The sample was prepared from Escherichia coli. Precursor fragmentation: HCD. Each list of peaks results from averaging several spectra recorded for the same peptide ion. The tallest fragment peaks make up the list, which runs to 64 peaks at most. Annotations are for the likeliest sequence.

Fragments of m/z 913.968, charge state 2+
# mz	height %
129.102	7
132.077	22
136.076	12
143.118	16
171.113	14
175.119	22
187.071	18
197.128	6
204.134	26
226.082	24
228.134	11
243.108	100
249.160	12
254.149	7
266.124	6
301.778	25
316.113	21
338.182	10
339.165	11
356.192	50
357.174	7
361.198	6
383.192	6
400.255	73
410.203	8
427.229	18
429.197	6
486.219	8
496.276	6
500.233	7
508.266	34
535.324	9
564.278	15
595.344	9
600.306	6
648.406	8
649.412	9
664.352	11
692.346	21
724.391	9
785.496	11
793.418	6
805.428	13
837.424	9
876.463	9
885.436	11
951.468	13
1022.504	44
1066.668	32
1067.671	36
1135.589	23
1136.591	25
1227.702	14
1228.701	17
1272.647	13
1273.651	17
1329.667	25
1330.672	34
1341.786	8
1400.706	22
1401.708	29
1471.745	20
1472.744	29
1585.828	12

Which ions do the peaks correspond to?
ion	m/z
y1 +R	175.12
y2 +W	361.20
y3 +F	508.27
y6 +LTD	837.42
y7 +N	951.47
y8 +A	1022.50
y9 +I	1135.59
y10 +H	1272.65
y11 +G	1329.67
y12 +A	1400.71
y13 +A	1471.75
b2 +NQ	243.11
b3 +L	356.19
b4 +A	427.23
b7 +AGH	692.35
b8 +I	805.43
b9 +A	876.46
b2-NH3	226.08
b3-H2O	338.18
b3-NH3	339.17
b4-NH3	410.20
a7	664.35
internal NL	228.13
internal AGH	266.12
y9+i	1136.59
y10+i	1273.65
y11+i	1330.67
y12+i	1401.71
y13+i	1472.74

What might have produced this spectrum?
NQLAAGHIANLTDFWR (99%)

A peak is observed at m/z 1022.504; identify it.
m/z 1022.504: y8, the last 8 residues (ANLTDFWR), charge 1+.

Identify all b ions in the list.
b2, b3, b4, b7, b8 and b9.

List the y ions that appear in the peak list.
y1, y2, y3, y6, y7, y8, y9, y10, y11, y12 and y13.